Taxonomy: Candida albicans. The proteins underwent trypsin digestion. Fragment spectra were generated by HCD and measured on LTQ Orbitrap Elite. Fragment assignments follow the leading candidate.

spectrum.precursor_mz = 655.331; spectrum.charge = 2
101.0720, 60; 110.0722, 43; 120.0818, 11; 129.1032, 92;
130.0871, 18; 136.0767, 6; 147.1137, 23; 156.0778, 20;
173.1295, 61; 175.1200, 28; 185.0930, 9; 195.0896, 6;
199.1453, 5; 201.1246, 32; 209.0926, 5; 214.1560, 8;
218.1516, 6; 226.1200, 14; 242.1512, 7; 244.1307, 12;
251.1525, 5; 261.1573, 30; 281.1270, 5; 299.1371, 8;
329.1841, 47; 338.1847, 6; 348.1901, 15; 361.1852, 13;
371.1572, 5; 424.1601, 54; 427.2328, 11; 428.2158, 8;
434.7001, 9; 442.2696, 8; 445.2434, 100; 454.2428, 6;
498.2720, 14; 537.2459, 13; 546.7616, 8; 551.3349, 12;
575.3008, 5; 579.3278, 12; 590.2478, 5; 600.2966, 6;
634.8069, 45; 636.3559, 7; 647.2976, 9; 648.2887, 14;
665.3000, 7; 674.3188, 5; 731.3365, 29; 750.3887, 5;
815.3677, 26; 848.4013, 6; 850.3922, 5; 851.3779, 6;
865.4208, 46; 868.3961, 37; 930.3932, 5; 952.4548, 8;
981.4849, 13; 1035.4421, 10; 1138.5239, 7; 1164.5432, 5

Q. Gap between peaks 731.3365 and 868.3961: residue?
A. gap=137.0596; residue=histidine (H); residue mass=137.0589

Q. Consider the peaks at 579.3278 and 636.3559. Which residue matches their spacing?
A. The gap is 57.0281, which matches glycine (G), residue mass 57.0215.

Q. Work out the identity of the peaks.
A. 147.1137 -> y1; 261.1573 -> y2; 348.1901 -> y3; 445.2434 -> y4; 674.3188 -> y6; 731.3365 -> y7; 868.3961 -> y8; 434.7001 -> y8^2; 981.4849 -> y9; 201.1246 -> b2; 329.1841 -> b3; 442.2696 -> b4; 579.3278 -> b5; 636.3559 -> b6; 750.3887 -> b7; 865.4208 -> b8; 129.1032 -> y1-18; 130.0871 -> y1-17; 244.1307 -> y2-17; 427.2328 -> y4-18; 428.2158 -> y4-17; 850.3922 -> y8-18; 546.7616 -> y10-17^2; 848.4013 -> b8-17; 173.1295 -> a2; 551.3349 -> a5; 185.0930 -> int(PS); 195.0896 -> int(HG); 214.1560 -> int(LQ-28); 242.1512 -> int(LQ); 251.1525 -> int(IH); 281.1270 -> int(PSN-18); 299.1371 -> int(PSN); 424.1601 -> int(HGND); 101.0720 -> immonium Q; 110.0722 -> immonium H

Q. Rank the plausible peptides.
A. SLQIHGNDPSNK, 99%

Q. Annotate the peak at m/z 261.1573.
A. m/z 261.1573 is identified as y2, representing the last 2 residues (NK), charge 1+.